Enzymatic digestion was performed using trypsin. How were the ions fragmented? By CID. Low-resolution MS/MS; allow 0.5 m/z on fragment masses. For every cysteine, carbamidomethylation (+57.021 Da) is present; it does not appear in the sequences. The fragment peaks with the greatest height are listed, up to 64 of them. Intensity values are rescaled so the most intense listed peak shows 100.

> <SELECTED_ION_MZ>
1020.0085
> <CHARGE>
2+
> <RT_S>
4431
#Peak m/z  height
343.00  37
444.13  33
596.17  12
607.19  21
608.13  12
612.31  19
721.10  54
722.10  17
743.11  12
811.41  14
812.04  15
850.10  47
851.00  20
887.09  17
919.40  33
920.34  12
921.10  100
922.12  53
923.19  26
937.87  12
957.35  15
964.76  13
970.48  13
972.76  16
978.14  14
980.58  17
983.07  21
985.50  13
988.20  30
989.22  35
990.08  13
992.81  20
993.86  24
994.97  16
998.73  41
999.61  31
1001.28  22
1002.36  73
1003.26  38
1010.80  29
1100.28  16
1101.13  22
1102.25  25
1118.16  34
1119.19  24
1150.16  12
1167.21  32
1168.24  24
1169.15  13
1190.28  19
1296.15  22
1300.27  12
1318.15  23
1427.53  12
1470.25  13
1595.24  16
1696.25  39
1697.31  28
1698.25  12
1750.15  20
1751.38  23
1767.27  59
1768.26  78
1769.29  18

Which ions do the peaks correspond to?
y3 = 343.00, y4 = 444.13, y5 = 607.19, y6 = 721.10, y7 = 850.10, y8 = 921.10, y10 = 1167.21, y11 = 1296.15, b7 = 743.11, b10 = 1118.16, b6-H2O = 596.17, b9-H2O = 1001.28, b10-H2O = 1100.28, b12-H2O = 1300.27, prec-H2O++ = 1010.80, y6 iso1 = 722.10, y7 iso1 = 851.00, y8 iso1 = 922.12, b10 iso1 = 1119.19, y10 iso1 = 1168.24

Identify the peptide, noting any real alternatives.
LNSSVLEEFVAENYTAPR
ID confidence: near certain